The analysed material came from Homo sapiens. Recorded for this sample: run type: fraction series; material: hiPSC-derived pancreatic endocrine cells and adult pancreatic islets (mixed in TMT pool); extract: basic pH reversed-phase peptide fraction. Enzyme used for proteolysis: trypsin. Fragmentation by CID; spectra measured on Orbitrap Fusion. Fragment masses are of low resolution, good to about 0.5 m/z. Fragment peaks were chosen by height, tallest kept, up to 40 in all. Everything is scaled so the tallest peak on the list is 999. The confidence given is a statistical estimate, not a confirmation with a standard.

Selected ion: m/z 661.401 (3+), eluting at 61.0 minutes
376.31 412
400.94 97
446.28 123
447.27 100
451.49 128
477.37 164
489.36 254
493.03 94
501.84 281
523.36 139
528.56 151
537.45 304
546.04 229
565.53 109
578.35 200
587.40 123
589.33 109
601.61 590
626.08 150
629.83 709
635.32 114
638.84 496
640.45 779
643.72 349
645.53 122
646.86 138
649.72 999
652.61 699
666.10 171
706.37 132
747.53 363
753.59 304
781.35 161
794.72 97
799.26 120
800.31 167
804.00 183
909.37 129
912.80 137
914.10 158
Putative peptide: [TMT6plex]-K[TMT6plex]AAATTAQEYLK[TMT6plex] (prob. 0.99)
Modified residues: a TMT 6/10/11-plex tag on the N-terminus, a TMT 6/10/11-plex tag on K1 and a TMT 6/10/11-plex tag on K12
Molecular formula: C81[13C]12H155N18[15N]3O25
Theoretical neutral mass: 1981.1817 Da
Cleavages seen: 9 of 11
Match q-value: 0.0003
Protein's organism: Homo sapiens
Observed mass: 1981.181 Da
Order taken from the database: none
Peak labels: 376.31 -> y1 | 400.94 -> b4++ | 451.49 -> b5++ | 489.36 -> y2 | 493.03 -> b6-H2O++ | 501.84 -> b6++ | 528.56 -> b7-H2O++ | 537.45 -> b7++ | 587.40 -> b1 | 601.61 -> b8++ | 635.32 -> y3-NH3 | 640.45 -> b2-H2O | 652.61 -> y3 | 666.10 -> b9++ | 747.53 -> b10++ | 781.35 -> y4 | 804.00 -> b11++ | 909.37 -> y5